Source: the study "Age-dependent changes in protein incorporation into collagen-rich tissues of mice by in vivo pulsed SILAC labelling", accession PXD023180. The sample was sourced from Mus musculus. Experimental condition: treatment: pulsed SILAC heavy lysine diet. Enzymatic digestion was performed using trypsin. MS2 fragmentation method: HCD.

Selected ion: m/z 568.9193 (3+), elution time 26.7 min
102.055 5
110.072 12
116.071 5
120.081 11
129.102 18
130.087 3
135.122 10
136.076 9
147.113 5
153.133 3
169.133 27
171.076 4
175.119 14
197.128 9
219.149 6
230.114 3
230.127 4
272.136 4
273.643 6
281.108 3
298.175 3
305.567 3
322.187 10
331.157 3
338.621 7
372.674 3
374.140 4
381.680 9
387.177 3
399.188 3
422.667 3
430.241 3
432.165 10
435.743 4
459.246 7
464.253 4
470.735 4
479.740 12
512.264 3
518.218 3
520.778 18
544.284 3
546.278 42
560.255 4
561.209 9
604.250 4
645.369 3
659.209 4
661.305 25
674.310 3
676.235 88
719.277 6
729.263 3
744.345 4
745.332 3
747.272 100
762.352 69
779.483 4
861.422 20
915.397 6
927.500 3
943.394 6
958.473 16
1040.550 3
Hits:
1) RDC(cam)EDAPVTDSHFR [0.99]
Precursor mass error: +2.3 ppm
Explained intensity: 81%
Protein: Cartilage intermediate layer protein 2 (Cilp2, D3Z7H8)
Protein positions: 891-904
Taxon: Mus musculus
Precursor neutral mass: 1703.736 Da
Peptide ends: one end was not made by the enzyme
Order not shown by the fragments: R1-D2
Fragment assignments: b6 747.272; b5 676.235; y6 762.352; y4 546.278; PV-CO internal 169.133; y5 661.305; y7 861.422; y8 958.473; y1 175.119; imm H 110.072; y8²⁺ 479.740; imm F 120.081; y2 322.187; b3 432.165; PV internal 197.128; b4 561.209; y6²⁺ 381.680; y3 459.246; b5²⁺ 338.621; y4²⁺ 273.643; b8 943.394; a8 915.397; a6 719.277; imm E 102.055; y8-H2O²⁺ 470.735; b6²⁺ 374.140; b5-NH3 659.209; y6-H2O 744.345; b2 272.136; y3²⁺ 230.127; y6-NH3 745.332; y5²⁺ 331.157; PVT internal 298.175; y6-H2O²⁺ 372.674; b6-H2O 729.263; b4²⁺ 281.108; b7²⁺ 422.667